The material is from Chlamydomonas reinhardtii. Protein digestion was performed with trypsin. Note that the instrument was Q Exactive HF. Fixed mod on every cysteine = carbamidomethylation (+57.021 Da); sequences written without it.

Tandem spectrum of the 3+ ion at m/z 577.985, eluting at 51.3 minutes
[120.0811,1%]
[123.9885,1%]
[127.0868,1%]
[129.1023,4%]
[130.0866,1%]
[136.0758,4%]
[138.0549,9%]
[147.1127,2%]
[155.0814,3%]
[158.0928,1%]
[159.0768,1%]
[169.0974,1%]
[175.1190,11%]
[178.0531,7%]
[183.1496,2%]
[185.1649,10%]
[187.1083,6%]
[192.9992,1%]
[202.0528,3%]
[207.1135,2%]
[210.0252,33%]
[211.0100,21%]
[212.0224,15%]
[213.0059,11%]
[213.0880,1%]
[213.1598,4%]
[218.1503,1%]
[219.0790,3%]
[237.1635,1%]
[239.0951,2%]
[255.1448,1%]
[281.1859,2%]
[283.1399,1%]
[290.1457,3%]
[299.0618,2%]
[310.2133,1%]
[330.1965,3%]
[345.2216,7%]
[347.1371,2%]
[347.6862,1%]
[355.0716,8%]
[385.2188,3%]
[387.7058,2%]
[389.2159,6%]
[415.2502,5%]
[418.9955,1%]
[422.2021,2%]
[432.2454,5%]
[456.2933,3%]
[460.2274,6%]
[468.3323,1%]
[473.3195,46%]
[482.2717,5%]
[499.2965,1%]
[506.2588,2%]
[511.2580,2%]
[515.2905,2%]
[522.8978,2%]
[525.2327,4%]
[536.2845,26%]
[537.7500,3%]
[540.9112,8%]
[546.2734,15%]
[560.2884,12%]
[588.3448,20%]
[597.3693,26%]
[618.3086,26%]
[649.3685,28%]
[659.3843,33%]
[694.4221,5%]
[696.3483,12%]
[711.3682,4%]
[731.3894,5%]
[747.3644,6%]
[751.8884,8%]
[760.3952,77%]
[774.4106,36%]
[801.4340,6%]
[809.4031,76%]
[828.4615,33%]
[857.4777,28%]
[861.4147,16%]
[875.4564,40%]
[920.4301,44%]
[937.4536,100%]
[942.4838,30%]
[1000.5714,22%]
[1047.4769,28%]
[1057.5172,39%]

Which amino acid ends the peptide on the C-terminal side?
K, that is, lysine.

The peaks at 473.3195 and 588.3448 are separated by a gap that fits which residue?
Spacing 115.0253 -> aspartate (D), residue mass 115.0269.

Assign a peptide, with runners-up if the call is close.
LVVREPYTDADLRGK 99%

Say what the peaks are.
y1-H2O 129.1023, y1-NH3 130.0866, immonium Y 136.0758, y1 147.1127, a2 185.1649, y2-NH3 187.1083, b2 213.1598, y4++ 237.1635, y6++ 330.1965, int(VRE) 385.2188, y7++ 387.7058, y4-NH3 456.2933, b4 468.3323, y4 473.3195, int(VREP) 482.2717, y5 588.3448, b5 597.3693, y6 659.3843, b6 694.4221, y13-NH3++ 751.8884, y13++ 760.3952, y7 774.4106, b7 857.4777, y8 875.4564
Looks chimeric with: AM[Oxidation]QCLFVDR, 2+, precursor 578.27. Ions: y1 175.1190, b2 219.0790, y2 290.1457, b3 347.1371, y3 389.2159, y4 536.2845, y5 649.3685, y7 937.4536